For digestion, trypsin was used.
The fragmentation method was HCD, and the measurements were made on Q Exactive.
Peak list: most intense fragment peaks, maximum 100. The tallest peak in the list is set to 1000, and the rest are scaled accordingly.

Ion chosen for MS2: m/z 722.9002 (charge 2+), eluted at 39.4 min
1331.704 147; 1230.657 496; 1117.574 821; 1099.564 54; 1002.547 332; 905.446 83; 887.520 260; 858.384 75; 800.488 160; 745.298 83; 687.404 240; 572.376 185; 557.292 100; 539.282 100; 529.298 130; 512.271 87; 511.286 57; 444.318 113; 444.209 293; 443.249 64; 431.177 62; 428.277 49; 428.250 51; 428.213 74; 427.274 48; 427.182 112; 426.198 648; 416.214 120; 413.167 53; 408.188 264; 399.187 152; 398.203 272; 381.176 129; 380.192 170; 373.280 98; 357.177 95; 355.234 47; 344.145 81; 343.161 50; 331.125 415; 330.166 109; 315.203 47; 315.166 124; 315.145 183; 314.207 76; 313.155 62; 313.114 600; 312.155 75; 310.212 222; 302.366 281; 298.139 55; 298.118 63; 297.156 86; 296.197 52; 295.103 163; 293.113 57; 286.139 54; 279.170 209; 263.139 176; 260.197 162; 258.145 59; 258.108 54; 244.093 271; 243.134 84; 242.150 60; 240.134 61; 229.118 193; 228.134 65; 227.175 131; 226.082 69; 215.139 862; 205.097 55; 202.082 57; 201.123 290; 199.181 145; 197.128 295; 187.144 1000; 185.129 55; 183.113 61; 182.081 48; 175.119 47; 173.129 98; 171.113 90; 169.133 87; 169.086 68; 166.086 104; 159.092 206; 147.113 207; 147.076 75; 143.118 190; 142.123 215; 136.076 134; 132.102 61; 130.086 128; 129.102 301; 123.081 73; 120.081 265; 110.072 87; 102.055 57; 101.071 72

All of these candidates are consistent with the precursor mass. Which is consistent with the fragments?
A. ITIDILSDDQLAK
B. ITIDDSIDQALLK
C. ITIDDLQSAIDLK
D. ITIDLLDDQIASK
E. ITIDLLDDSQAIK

(B)

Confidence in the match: confident
Peak labels:
- a2, 187.144
- b2, 215.139
- y10, 1117.574
- y11, 1230.657
- y9, 1002.547
- y1-H2O, 129.102
- b2-H2O, 197.128
- internal-SIDQ, 444.209
- y8, 887.520
- y6, 687.404
- b3-H2O, 310.212
- y1, 147.113
- y5, 572.376
- y2, 260.197
- y7, 800.488
- y12, 1331.704
- y1-NH3, 130.086
- y4, 444.318
- internal-TID, 330.166
- y3, 373.280
- internal-IDQ, 357.177
- internal-IDD, 344.145
- internal-TID-H2O, 312.155
- internal-IDQA, 428.213
- Imm-Q, 101.071
- b4, 443.249
- internal-IDDS, 431.177
- y10-H2O, 1099.564